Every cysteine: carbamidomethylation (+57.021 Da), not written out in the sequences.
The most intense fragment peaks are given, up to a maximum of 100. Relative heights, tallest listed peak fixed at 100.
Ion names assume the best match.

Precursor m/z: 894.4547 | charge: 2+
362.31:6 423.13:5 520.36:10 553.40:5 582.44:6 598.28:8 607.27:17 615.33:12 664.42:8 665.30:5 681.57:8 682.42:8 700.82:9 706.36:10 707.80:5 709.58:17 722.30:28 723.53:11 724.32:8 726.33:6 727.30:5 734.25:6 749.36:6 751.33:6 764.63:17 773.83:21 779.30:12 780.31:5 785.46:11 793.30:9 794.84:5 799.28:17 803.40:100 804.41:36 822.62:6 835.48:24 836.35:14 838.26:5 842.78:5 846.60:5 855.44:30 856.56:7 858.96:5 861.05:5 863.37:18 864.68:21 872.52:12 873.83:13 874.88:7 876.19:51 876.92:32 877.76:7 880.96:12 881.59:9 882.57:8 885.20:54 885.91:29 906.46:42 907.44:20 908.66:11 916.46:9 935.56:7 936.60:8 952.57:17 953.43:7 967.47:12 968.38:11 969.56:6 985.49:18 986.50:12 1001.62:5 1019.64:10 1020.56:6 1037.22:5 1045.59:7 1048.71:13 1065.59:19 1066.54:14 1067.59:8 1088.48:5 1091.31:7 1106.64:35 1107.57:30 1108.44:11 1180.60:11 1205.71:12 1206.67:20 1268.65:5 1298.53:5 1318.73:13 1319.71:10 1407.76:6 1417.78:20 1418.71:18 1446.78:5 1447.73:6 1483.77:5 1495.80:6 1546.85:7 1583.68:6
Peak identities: 423.13 = y3, 598.28 = b5-NH3, 615.33 = b5, 706.36 = y5, 709.58 = y11^2, 726.33 = b6-NH3, 773.83 = y12^2, 785.46 = y6-H2O, 803.40 = y6, 804.41 = y6 13C, 855.44 = b7-NH3, 856.56 = b7-NH3 13C, 872.52 = b7, 885.20 = p-H2O^2, 916.46 = y7, 967.47 = b8-H2O, 985.49 = b8, 986.50 = b8 13C, 1045.59 = y8, 1065.59 = b9-NH3, 1066.54 = b9-NH3 13C, 1417.78 = y11, 1418.71 = y11 13C, 1546.85 = y12
Match: QIEPFQELPPWEFK (confidence 0.99)
Modified residues: none
Error: +1.0 ppm
Explained intensity: 35%
Backbone bonds with an ion: 8 of 13
Species: Ceratopteris richardii
Neutral mass: 1786.895 Da
Order not shown by the fragments: Q1-I2, P4-F5, P10-W11, E12-K14

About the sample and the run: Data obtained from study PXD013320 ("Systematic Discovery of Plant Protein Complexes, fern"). The sample was sourced from Ceratopteris richardii. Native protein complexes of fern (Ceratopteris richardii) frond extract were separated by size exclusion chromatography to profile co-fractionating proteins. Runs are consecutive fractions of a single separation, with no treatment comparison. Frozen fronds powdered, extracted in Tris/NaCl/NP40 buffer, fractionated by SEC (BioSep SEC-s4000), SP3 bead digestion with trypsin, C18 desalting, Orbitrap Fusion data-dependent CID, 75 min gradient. Experimental condition: run type: fraction series; material: frond extract; extract: native extract, size exclusion chromatography. Protein digestion was performed with trypsin. Note that the instrument was Orbitrap Fusion. Fragments were measured at unit resolution, so match them within 0.5 m/z.